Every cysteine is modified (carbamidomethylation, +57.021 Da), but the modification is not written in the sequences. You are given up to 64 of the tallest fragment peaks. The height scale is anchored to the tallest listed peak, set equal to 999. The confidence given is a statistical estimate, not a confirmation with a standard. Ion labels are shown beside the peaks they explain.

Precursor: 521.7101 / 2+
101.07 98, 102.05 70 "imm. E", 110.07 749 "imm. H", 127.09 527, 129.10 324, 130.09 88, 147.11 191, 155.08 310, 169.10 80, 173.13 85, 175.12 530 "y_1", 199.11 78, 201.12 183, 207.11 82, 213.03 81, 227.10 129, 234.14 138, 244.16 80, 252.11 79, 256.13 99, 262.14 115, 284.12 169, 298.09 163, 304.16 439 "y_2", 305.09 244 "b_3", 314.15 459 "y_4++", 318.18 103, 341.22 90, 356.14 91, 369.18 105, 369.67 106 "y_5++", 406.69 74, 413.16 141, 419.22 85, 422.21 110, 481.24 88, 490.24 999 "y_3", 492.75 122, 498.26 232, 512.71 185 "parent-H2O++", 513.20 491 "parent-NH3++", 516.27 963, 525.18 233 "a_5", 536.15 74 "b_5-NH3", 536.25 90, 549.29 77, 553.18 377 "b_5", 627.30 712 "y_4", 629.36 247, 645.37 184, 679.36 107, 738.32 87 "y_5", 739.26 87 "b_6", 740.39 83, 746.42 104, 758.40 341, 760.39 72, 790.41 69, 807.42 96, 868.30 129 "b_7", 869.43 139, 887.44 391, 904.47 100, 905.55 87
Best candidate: CSGQ(-nh3)HWER
Probability: 0.55

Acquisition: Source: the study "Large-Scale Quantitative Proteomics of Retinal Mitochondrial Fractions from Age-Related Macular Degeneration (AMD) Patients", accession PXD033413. The sample material stems from Homo sapiens. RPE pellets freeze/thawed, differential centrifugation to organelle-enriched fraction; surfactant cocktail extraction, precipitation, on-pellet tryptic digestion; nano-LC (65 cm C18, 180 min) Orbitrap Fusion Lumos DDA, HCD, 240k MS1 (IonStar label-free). Conditions of this sample: material: retinal pigment epithelium, organelle-enriched fraction; clinical group: no AMD (Minnesota Grading System stage 1). Protein digestion was performed with trypsin. Run on Orbitrap Fusion Lumos.